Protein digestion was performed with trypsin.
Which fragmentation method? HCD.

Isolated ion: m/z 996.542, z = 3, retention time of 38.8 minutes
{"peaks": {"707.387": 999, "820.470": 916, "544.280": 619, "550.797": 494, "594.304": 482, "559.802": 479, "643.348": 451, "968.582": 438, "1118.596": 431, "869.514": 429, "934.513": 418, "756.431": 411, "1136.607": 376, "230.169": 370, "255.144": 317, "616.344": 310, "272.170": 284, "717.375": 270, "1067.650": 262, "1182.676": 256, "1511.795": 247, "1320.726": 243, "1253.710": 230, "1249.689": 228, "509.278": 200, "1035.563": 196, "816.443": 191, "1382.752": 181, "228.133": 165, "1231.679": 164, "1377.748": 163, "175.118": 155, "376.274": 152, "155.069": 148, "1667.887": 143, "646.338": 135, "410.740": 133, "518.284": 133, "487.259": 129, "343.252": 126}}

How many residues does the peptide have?
Peptide length = 26 residues.

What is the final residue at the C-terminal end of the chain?
The residue is arginine (R).

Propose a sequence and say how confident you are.
[TMT6plex]-SNYLLNTTIAGVEEADVVLLVGTNPR (confidence 0.99)

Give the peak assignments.
y1 at 175.118; y2 at 272.170; y4 at 487.259; y5 at 544.280; y6 at 643.348; y7 at 756.431; y8 at 869.514; y9 at 968.582; y10 at 1067.650; y11 at 1182.676; y12 at 1253.710; y13 at 1382.752; y14 at 1511.795; y16 at 1667.887; b3 at 594.304; b4 at 707.387; b5 at 820.470; b6 at 934.513; b7 at 1035.563; b8 at 1136.607; b9 at 1249.689; b10 at 1320.726; b11 at 1377.748; y2-NH3 at 255.144; b8-H2O at 1118.596; b9-H2O at 1231.679; LN internal at 228.133; whole tag at 230.169

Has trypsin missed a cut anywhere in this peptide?
No.

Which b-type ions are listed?
b3, b4, b5, b6, b7, b8, b9, b10 and b11.